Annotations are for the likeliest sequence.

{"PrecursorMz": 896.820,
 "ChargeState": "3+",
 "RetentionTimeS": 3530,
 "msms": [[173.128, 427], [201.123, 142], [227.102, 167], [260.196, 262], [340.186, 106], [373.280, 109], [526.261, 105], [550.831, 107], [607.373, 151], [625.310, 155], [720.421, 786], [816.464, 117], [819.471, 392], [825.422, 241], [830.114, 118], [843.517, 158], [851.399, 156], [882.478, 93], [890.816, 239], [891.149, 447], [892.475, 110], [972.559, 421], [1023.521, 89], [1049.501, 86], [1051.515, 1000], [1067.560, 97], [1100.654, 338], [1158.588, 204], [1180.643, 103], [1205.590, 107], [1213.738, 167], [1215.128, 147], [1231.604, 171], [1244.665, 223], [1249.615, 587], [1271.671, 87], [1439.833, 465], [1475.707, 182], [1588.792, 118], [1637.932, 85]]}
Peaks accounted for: [(260.196, "y2"), (373.280, "y3"), (843.517, "y7"), (972.559, "y8"), (1100.654, "y9"), (550.831, "y9^2"), (1213.738, "y10"), (607.373, "y10^2"), (1439.833, "y12"), (720.421, "y12^2"), (1637.932, "y14"), (819.471, "y14^2"), (1244.665, "y21^2"), (830.114, "y21^3"), (201.123, "b2"), (825.422, "b7"), (1051.515, "b9"), (526.261, "b9^2"), (1249.615, "b11"), (625.310, "b11^2"), (1475.707, "b13"), (1588.792, "b14"), (1158.588, "b20^2"), (1215.128, "b21^2"), (1271.671, "b22^2"), (1231.604, "b11-18"), (173.128, "a2"), (1023.521, "a9"), (890.816, "p-18^3"), (891.149, "p-17^3"), (227.102, "int PE"), (340.186, "int LPE")]
Rank 1: SISDH(ox)RLPEPTPEIKEEVLEILK
Probability correct: 0.65
Other possibilities: another sequence or form, probability 0.35
Measured neutral mass: 2687.438 Da

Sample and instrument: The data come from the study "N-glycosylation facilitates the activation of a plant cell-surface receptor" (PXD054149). The sample analysed here came from Arabidopsis thaliana. The sample: material: seedlings, MIK2-HA gel band; genotype: 35S::MIK2-HA overexpression; time: 2 weeks; medium: 1/2 MS plates; extract: anti-HA immunoprecipitation, in-gel trypsin digest. Enzyme: trypsin. Measured on Orbitrap Fusion Lumos (HCD).